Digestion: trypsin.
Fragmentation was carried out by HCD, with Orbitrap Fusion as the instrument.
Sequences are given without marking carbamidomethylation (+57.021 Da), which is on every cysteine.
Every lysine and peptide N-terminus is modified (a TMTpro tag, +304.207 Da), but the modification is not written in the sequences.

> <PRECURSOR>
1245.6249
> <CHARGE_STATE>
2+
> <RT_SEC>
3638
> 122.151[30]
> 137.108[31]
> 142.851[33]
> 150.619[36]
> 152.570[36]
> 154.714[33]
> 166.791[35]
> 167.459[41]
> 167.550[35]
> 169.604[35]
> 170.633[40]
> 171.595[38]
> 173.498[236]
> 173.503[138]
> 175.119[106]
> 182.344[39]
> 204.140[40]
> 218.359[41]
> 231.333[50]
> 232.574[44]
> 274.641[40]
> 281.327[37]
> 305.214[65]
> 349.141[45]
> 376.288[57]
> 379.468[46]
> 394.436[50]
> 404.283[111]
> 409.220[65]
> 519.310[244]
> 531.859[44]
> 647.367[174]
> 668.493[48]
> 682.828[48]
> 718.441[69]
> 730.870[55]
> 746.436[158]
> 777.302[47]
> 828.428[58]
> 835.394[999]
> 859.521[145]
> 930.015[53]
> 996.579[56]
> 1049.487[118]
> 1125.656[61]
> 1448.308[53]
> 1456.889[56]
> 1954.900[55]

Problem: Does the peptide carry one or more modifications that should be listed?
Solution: Nope.

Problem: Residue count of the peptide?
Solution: Its length is 19 residues.

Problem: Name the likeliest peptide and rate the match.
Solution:
  VDQVLHTQTDVDPAEEYAR (confidence 0.99)

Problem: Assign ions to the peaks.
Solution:
m/z 175.119: y1
m/z 409.220: y3
m/z 835.394: y7
m/z 1049.487: y9
m/z 404.283: b1
m/z 519.310: b2
m/z 647.367: b3
m/z 746.436: b4
m/z 859.521: b5
m/z 996.579: b6
m/z 828.428: b12^2
m/z 1954.900: y17-NH3
m/z 376.288: a1
m/z 718.441: a4
m/z 305.214: whole tag

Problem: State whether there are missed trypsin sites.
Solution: No, none.

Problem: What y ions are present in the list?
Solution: y1, y3, y7 and y9.